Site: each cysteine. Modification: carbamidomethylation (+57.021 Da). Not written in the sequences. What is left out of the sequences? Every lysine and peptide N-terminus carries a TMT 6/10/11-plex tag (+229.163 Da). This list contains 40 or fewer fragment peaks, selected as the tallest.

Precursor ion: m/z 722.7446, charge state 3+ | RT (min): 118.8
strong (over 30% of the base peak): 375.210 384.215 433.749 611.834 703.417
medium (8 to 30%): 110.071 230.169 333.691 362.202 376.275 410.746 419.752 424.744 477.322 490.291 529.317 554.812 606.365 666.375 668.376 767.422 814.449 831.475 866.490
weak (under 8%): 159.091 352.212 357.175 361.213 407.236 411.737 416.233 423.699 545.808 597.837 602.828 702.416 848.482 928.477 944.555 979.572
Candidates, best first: {"DAIHTVIENLQPETK": "very high, 99%"}
Theoretical neutral mass: 2165.2098 Da
Error: +1.0 ppm
Cleavages seen: 13 of 14
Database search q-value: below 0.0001
Source protein: Collagen type XII alpha 1 chain (COL12A1, A0ABI7XGY5)
Protein positions: 956-970
Residues whose order the peaks leave open: D1-A2
Marked peaks: 703.417 = y(4), 384.215 = b(5)²⁺, 375.210 = b(5)-H2O²⁺, 611.834 = b(9)²⁺, 433.749 = b(6)²⁺, 554.812 = b(8)²⁺, 424.744 = b(6)-H2O²⁺, 668.376 = b(10)²⁺, 477.322 = y(2), 529.317 = b(3), 333.691 = b(4)²⁺, 490.291 = b(7)²⁺, 230.169 = tag ion, 376.275 = y(1), 814.449 = y(5)-NH3, 866.490 = b(6), 666.375 = b(4), 110.071 = Imm-H, 606.365 = y(3), 767.422 = b(5), 831.475 = y(5), 416.233 = b(2), 848.482 = b(6)-H2O, 602.828 = b(9)-H2O²⁺, 352.212 = y(4)²⁺, 407.236 = y(5)-H2O²⁺, 357.175 = internal IEN, 545.808 = b(8)-H2O²⁺, 979.572 = b(7), 944.555 = y(6)

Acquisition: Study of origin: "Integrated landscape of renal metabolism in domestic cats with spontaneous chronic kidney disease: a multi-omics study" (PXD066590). Taxonomy: Felis catus. Experimental condition: material: kidney cortex. Proteins were proteolysed with trypsin. The measurements were made on Orbitrap Fusion Lumos.